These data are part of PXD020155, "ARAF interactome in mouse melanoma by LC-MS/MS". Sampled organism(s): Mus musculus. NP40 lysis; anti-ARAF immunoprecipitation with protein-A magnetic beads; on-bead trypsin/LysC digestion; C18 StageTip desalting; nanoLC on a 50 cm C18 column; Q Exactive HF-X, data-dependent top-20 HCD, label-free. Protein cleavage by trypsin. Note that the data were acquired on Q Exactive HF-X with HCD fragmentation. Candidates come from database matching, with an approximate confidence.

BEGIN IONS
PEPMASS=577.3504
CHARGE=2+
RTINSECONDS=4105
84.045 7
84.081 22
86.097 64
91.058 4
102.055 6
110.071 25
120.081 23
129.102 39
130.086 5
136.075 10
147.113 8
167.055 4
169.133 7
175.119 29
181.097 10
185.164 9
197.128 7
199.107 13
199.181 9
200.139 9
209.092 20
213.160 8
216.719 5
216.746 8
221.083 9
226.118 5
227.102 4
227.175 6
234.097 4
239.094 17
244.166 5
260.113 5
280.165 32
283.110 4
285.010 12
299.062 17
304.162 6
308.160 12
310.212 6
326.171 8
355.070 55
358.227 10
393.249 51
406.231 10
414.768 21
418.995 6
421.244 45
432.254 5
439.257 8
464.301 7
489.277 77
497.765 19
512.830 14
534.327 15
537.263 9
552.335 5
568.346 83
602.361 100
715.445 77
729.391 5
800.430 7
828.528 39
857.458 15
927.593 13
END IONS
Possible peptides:
#1 EPVLLLGKER: almost certain
Modified residues: none; Mass error: -0.4 ppm; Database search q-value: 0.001; Order not fixed by the main ion series: none
Peak labels: 84.045 is imm(E-H2O), 84.081 is imm(K-NH3), 86.097 is imm(L/I), 102.055 is a1, 169.133 is internal PV-CO, 175.119 is y1, 185.164 is internal VL-CO, 197.128 is internal PV, 199.107 is a2, 199.181 is internal LL-CO, 209.092 is b2-H2O, 213.160 is internal VL, 227.102 is b2, 227.175 is internal LL, 304.162 is y2, 308.160 is b3-H2O, 310.212 is internal PVL, 326.171 is b3, 358.227 is y6++, 414.768 is y7++, 421.244 is b4-H2O, 432.254 is y3, 439.257 is b4, 464.301 is y8++, 489.277 is y4, 512.830 is y9++, 534.327 is b5-H2O, 552.335 is b5, 568.346 is precursor-H2O++, 602.361 is y5, 715.445 is y6, 828.528 is y7, 927.593 is y8